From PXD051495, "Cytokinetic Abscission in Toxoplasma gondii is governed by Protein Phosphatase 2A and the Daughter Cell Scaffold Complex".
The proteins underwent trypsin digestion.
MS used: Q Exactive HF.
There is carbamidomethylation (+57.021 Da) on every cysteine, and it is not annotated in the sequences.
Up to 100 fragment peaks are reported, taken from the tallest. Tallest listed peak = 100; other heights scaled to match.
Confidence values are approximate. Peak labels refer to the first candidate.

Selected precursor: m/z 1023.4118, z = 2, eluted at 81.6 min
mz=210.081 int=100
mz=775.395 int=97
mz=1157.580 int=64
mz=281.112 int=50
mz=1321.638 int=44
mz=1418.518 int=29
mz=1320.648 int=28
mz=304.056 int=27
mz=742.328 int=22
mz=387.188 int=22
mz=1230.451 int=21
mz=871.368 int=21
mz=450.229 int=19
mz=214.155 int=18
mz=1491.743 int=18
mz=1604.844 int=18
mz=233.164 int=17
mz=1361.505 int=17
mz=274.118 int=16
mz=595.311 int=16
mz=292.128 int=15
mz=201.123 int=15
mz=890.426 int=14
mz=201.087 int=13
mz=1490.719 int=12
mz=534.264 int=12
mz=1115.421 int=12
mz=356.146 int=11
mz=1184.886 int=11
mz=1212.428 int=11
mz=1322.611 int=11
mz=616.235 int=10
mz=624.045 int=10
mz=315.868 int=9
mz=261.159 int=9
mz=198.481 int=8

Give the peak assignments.
m/z 281.11: y2
m/z 387.19: b3
m/z 742.33: b6
m/z 871.37: b7
m/z 1115.42: b9
m/z 1230.45: b10
m/z 1361.51: b11
m/z 1418.52: b12
m/z 274.12: internal GFS-H2O
m/z 292.13: internal GFS
m/z 356.15: internal EEP

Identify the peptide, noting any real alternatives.
KEEPEEEEDDMGFSLFD - 99%
Another precursor seems to contribute: QIAELGIYPAVDPLDSTSR (2+, m/z 1023.03): y4 450.23, y7 775.40, y11 1157.58, y12 1320.65